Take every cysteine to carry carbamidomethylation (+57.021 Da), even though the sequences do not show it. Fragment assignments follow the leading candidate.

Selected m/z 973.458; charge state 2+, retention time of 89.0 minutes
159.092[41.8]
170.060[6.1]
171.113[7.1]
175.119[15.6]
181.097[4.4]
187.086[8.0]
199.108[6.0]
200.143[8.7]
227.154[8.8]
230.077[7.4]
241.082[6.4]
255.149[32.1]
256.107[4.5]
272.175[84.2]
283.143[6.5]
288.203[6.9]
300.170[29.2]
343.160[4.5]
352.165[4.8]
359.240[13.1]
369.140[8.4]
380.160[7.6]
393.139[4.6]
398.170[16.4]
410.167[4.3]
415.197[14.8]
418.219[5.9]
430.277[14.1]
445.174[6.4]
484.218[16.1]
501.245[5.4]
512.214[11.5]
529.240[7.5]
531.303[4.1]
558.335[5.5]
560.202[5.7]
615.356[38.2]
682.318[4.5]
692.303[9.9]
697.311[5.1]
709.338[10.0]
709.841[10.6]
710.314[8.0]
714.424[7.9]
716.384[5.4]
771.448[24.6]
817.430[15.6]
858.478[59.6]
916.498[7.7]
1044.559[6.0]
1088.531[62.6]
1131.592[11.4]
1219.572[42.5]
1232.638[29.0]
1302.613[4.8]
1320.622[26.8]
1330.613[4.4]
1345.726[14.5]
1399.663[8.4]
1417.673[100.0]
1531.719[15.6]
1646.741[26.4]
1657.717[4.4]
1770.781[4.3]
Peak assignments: y1 175.119 | y2 288.203 | y3 359.240 | y4 430.277 | y5 558.335 | y6 615.356 | y7 714.424 | y8 771.448 | y9 858.478 | y11 1088.531 | y12 1219.572 | y13 1320.622 | y14 1417.673 | y14^2 709.338 | y15 1531.719 | y16 1646.741 | b2 300.170 | b3 415.197 | b4 529.240 | y13-H2O 1302.613 | y14-H2O 1399.663 | b4-NH3 512.214 | b6-NH3 710.314 | a2 272.175 | a4 501.245 | int(PT-CO) 171.113 | int(PT-H2O) 181.097 | int(PT) 199.108 | int(DN) 230.077 | int(IDN) 343.160 | int(PTMD) 445.174 | int(PTMDD) 560.202 | Imm-W 159.092 | y14^2 iso1 709.841
Call: WIDNPTMDDSGVGQAAIR
Confidence in the match: very strong
Mods: none
Theoretical neutral mass: 1944.9000 Da
Bonds covered: 15 of 17
Precursor neutral mass: 1944.901 Da
Likely co-fragmented peptide: EEQSQITSQVTGQIGWR [z=2] - y3 418.219 | y4 531.303 | y6 716.384 | y7 817.430 | y8 916.498 | y9 1044.559 | y10 1131.592 | y11 1232.638 | y12 1345.726

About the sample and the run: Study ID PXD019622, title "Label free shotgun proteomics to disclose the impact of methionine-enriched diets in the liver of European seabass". The sample material stems from Dicentrarchus labrax. Sample details: material: liver; time: 85 days of feeding. The protein sample was treated with trypsin for digestion. The peptides were measured on Q Exactive.